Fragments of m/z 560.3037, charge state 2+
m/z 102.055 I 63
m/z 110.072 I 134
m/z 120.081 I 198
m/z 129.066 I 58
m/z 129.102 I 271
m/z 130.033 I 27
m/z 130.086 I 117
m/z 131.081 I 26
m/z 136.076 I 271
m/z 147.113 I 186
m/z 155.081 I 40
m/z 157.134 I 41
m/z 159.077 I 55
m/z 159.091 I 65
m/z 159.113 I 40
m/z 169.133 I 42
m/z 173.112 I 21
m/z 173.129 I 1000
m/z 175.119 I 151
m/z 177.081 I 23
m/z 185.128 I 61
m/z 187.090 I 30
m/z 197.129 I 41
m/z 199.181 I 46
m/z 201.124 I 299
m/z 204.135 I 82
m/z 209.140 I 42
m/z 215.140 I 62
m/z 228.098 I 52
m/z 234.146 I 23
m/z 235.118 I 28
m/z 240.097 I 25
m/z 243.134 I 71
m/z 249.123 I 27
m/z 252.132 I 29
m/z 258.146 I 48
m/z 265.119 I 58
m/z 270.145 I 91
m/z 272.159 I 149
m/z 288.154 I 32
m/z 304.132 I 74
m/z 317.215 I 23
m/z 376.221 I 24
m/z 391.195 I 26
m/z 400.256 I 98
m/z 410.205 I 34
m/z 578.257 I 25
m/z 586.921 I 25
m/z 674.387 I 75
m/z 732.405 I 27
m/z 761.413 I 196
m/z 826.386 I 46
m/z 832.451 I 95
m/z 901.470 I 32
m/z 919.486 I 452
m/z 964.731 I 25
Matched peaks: y_1 = 175.12, y_3 = 391.20, y_6 = 674.39, y_7 = 761.41, y_8 = 832.45, y_9 = 919.49, b_2 = 201.12, b_3 = 288.15, y_9-H2O = 901.47, b_3-H2O = 270.15, a_2 = 173.13, internal SA-CO = 131.08, internal SA = 159.08, internal SLG = 258.15, internal LSA = 272.16, E immonium = 102.06
Rank 1: SLSASLGISER
Reliability: very strong
Monoisotopic mass: 1118.5932 Da | Share of listed intensity explained: 52% | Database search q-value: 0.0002 | Species: Bacillus subtilis | Measured neutral mass: 1118.593 Da | Order not shown by the fragments: S1-L2, L6-I8, S9-E10

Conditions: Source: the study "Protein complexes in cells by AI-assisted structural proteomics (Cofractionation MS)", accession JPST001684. This sample is of Bacillus subtilis subsp. subtilis str. 168 origin. The sample: strain: 168. Protease: trypsin. Acquisition instrument: Q Exactive.